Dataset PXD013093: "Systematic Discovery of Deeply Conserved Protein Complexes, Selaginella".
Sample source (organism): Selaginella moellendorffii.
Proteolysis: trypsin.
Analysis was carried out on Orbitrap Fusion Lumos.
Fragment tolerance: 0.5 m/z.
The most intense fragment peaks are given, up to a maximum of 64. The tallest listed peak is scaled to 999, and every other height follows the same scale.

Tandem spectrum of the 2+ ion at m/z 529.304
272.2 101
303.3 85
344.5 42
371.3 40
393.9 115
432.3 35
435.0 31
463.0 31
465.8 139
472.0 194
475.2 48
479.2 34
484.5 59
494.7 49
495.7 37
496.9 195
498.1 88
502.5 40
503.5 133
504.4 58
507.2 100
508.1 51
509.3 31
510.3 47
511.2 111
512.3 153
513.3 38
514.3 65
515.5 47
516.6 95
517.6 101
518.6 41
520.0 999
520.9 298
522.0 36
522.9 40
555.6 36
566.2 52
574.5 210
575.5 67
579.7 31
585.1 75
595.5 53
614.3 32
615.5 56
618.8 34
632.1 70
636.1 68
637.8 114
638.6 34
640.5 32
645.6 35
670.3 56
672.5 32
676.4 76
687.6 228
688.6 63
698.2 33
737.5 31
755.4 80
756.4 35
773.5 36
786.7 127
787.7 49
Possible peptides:
1. DGVVLAAEKR: very high, 99%
Monoisotopic mass: 1056.5928 Da; Share of listed intensity explained: 46%; Precursor neutral mass: 1056.593 Da; Stretches of unproven order: G2-V3, K9-R10
Explained peaks: 272.2 (b3) | 303.3 (y2) | 371.3 (b4) | 393.9 (y7^2) | 432.3 (y3) | 472.0 (y9^2) | 484.5 (b5) | 503.5 (y4) | 504.4 (y4 iso1) | 520.0 (precursor-H2O^2) | 574.5 (y5) | 575.5 (y5 iso1) | 687.6 (y6) | 688.6 (y6 iso1) | 737.5 (b8-H2O) | 786.7 (y7) | 787.7 (y7 iso1)